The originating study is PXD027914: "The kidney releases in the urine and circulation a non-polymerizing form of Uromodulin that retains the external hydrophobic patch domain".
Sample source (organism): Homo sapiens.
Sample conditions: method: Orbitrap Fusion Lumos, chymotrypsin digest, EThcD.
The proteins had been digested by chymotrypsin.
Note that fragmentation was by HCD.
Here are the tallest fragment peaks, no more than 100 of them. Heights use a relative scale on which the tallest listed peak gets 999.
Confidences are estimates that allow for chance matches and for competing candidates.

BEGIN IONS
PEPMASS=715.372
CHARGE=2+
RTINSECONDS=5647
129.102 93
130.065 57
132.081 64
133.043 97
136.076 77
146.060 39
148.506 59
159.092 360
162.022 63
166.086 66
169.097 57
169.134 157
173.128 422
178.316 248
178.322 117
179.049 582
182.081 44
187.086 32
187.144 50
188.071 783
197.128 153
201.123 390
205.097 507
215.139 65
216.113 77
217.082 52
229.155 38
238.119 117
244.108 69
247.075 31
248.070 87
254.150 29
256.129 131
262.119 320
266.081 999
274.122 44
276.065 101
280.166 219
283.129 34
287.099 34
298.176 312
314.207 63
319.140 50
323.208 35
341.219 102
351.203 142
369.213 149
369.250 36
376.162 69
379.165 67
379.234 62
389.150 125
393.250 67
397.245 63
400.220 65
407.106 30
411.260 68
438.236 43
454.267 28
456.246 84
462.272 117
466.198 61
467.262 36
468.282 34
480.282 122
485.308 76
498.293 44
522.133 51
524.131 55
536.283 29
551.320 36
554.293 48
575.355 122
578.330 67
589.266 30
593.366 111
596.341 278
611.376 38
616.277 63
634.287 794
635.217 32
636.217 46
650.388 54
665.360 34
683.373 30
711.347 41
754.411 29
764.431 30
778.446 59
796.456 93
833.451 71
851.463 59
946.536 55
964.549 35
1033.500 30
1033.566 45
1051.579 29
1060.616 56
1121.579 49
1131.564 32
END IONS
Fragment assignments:
imm C(cam) 133.04
internal-PA 169.10
internal-PV-CO 169.13
a2 173.13
y1 179.05
internal-TL-CO 187.14
internal-PV 197.13
b2 201.12
internal-TL 215.14
internal-PAS-H2O 238.12
y2-H2O 248.07
internal-PAS 256.13
y2 266.08
b3-H2O 280.17
b3 298.18
internal-VTL 314.21
internal-PASI 369.21
a4 369.25
y3 379.17
b4-H2O 379.23
b4 397.25
internal-TLGQ 400.22
internal-LPVT 411.26
internal-PASIS 456.25
y4 466.20
internal-PVTLG 468.28
b5-H2O 480.28
b5 498.29
b6-H2O 593.37
internal-PVTLGQ 596.34
b6 611.38
y6-H2O 616.28
y6 634.29
b7-H2O 650.39
b8-H2O 778.45
b8 796.46
b10-H2O 946.54
b10 964.55
y10 1033.50
b11-H2O 1033.57
b11 1051.58
Best match: SLPVTLGQPASISC[Carbamidomethyl] - 0.99
Modified residues: carbamidomethylation on C14 | Molecular formula: C61H104N16O21S | Monoisotopic mass: 1428.7283 Da | Explained intensity: 55% | Backbone bonds with an ion: 10 of 13 | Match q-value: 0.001